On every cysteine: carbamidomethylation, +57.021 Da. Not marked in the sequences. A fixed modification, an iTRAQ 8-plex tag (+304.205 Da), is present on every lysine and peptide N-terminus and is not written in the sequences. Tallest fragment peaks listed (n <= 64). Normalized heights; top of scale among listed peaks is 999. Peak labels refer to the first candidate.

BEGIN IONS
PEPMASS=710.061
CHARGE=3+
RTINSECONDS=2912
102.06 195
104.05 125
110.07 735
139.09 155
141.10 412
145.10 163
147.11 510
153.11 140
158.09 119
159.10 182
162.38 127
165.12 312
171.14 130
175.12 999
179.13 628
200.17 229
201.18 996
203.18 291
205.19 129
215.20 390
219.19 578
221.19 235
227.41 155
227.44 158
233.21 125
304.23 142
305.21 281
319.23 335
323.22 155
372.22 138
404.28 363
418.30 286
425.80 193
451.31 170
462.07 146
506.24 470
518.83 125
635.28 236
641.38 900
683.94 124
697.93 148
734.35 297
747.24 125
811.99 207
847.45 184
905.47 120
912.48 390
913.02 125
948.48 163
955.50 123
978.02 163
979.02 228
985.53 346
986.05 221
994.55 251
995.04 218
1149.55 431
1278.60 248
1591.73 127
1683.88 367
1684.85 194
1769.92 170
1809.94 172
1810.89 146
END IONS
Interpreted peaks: nothing assigned
Likeliest peptide: none found

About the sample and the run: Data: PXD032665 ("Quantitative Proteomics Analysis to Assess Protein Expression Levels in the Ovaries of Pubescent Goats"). The sample was prepared from Capra hircus. Conditions of this sample: strain: Anhui white goat; material: ovary; itraq mix: prepubertal and pubertal ovaries. Peptides were produced with trypsin as the protease. Data acquired on Q Exactive HF.